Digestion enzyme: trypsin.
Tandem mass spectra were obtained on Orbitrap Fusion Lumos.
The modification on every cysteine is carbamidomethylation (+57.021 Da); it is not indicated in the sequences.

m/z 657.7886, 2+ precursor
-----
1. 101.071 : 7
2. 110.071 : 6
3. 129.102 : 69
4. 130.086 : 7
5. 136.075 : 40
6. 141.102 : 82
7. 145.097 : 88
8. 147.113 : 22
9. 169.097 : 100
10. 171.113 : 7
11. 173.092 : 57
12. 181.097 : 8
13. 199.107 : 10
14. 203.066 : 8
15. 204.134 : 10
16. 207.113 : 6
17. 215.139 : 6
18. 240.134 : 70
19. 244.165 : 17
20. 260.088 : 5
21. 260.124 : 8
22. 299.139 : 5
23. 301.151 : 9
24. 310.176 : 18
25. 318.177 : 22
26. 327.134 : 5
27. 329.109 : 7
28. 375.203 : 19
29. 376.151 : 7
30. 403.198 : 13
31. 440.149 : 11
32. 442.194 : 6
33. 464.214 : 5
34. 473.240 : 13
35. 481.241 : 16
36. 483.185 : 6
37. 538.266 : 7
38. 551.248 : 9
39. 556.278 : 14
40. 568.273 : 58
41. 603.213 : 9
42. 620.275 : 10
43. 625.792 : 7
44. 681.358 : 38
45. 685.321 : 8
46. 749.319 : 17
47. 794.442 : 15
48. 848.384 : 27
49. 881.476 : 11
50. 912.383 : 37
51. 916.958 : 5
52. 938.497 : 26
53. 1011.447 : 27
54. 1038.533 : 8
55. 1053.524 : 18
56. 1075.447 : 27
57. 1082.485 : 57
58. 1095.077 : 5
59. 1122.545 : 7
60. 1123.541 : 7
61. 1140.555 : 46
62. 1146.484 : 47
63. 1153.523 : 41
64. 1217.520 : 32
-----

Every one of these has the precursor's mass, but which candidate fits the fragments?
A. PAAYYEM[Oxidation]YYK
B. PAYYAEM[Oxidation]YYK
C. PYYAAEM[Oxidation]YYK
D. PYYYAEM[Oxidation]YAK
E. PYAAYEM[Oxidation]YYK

A (PAAYYEM[Oxidation]YYK).

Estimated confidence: very high
Fragment annotation:
m/z 129.102: y1-H2O
m/z 130.086: y1-NH3
m/z 136.075: immonium Y
m/z 141.102: a2
m/z 147.113: y1
m/z 169.097: b2
m/z 240.134: b3
m/z 310.176: y2
m/z 375.203: a4
m/z 403.198: b4
m/z 440.149: internal-YEM[Oxidation]
m/z 473.240: y3
m/z 556.278: y4-CH4SO
m/z 603.213: internal-YYEM[Oxidation]
m/z 620.275: y4
m/z 625.792: parent-CH4SO(2+)
m/z 685.321: y5-CH4SO
m/z 749.319: y5
m/z 848.384: y6-CH4SO
m/z 912.383: y6
m/z 1011.447: y7-CH4SO
m/z 1075.447: y7
m/z 1082.485: y8-CH4SO
m/z 1146.484: y8
m/z 1153.523: y9-CH4SO
m/z 1217.520: y9